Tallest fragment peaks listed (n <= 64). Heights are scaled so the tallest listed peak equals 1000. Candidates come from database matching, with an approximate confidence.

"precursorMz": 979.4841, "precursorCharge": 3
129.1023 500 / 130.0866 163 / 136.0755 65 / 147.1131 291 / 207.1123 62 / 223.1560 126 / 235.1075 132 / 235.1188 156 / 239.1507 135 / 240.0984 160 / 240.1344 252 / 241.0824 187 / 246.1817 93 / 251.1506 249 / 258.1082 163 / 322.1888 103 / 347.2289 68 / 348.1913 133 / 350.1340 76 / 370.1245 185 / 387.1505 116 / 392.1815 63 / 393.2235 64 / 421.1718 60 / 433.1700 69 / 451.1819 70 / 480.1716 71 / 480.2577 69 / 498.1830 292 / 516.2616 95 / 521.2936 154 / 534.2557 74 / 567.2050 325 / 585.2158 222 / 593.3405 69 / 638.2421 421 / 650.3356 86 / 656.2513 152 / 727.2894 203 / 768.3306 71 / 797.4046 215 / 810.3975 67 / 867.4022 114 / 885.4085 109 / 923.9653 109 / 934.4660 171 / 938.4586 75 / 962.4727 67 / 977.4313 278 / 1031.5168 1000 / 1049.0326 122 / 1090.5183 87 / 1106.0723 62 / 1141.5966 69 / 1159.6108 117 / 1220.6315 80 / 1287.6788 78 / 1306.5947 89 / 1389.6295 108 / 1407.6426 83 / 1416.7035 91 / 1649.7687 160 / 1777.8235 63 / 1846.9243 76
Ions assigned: [(147.1131, "y1+ +K"), (246.1817, "y2+ +V"), (347.2289, "y3+ +T"), (521.2936, "y5+ +SS"), (650.3356, "y6+ +E"), (797.4046, "y7+ +F"), (934.4660, "y8+ +H"), (1031.5168, "y9+ +P"), (516.2616, "y9++"), (1159.6108, "y10+ +K"), (1287.6788, "y11+ +Q"), (1416.7035, "y12+ +E"), (1846.9243, "y16+"), (923.9653, "y16++"), (1049.0326, "y18++ +HI"), (241.0824, "b2+ +[Gln->pyro-Glu]-QE"), (370.1245, "b3+ +E"), (498.1830, "b4+ +Q"), (585.2158, "b5+ +S"), (656.2513, "b6+ +A"), (727.2894, "b7+ +A"), (977.4313, "b9+ +IH"), (1090.5183, "b10+ +I"), (1306.5947, "b12+ +SE"), (1407.6426, "b13+ +T"), (1649.7687, "b15+ +LE"), (1777.8235, "b16+ +Q"), (129.1023, "y1-H2O+"), (130.0866, "y1-NH3+"), (1141.5966, "y10-H2O+"), (480.1716, "b4-H2O+"), (567.2050, "b5-H2O+"), (638.2421, "b6-H2O+"), (1389.6295, "b13-H2O+"), (223.1560, "internal IH-CO"), (235.1188, "internal PH"), (240.0984, "internal EQ-H2O"), (251.1506, "internal IH"), (258.1082, "internal EQ"), (322.1888, "internal AIH"), (387.1505, "internal EEQ"), (393.2235, "internal AAIH"), (451.1819, "internal FESS")]
Rank 1: [Gln->pyro-Glu]-QEEQSAAIHISETLEQKPHFESSTVK 99%
Theoretical neutral mass: 2935.4199 Da
Precursor mass error: +3.6 ppm
Matched intensity: 80%
Cleavages seen: 22 of 25
Protein match: Band 4.1-like protein 3 (EPB41L3, Q9Y2J2)
Residues: 927-952
Measured neutral mass: 2935.430 Da

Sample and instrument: This sample is of Homo sapiens origin. Sample details: clinical group: histologically normal; time: fetal; material: brain; extract: basic reversed-phase peptide fractionation; method: basic reversed-phase fractionation, LTQ Orbitrap Elite; fraction: 14. Proteolysis: trypsin. Spectra were acquired by HCD fragmentation.